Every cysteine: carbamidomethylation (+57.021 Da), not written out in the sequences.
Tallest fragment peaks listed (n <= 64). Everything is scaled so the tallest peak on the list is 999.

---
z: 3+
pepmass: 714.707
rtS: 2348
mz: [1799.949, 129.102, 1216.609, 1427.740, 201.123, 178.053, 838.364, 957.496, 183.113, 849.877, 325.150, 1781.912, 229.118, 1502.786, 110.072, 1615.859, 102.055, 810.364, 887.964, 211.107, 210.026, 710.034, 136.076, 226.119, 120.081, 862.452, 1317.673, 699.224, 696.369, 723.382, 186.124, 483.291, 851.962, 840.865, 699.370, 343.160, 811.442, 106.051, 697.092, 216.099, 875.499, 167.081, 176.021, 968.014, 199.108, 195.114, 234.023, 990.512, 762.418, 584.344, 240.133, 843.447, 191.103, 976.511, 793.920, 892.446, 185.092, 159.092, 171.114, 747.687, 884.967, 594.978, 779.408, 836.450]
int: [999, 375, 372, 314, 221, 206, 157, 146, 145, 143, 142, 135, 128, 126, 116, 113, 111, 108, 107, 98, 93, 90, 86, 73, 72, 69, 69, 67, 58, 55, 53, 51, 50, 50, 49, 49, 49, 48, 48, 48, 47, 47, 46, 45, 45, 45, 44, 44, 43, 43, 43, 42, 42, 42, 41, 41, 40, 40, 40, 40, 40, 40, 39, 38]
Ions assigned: a1 at 102.055 | int PS-H2O at 167.081 | int LG at 171.114 | int PS at 185.092 | int GK at 186.124 | y2 at 191.103 | int TP at 199.108 | a2 at 201.123 | b2-H2O at 211.107 | int NT at 216.099 | b2 at 229.118 | b3-H2O at 325.150 | b3 at 343.160 | int PSLGK at 483.291 | int PSLGKT at 584.344 | y13++ at 723.382 | y7 at 762.418 | y16-NH3++ at 843.447 | y16++ at 851.962 | y18++ at 957.496 | b18++ at 976.511 | y9 at 990.512 | y11 at 1216.609 | y12 at 1317.673 | y13-H2O at 1427.740 | y14 at 1502.786 | y15 at 1615.859 | y17-H2O at 1781.912 | y17 at 1799.949
Assignment: EVNPSLGKTPEEVTRTVNTA
How sure: very strong
Mods: none
Formula: C90H152N26O34
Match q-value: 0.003
Source protein: Arginase-1 (ARG1, P05089)
Taxon: Homo sapiens
Order not fixed by the main ion series: E1-V2, P10-E11, E12-V13, T14-N18, T19-A20

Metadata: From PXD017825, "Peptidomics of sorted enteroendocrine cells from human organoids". The sample was sourced from Homo sapiens. The sample: strain: hGLU-Venus ileal organoid line; material: FACS-sorted cells from ileal organoids; genotype: Venus knock-in at proglucagon locus; extract: peptide extract (acetonitrile precipitation, SPE, reduced and alkylated). The workflow contained no protease digestion step. Data acquired on Q Exactive.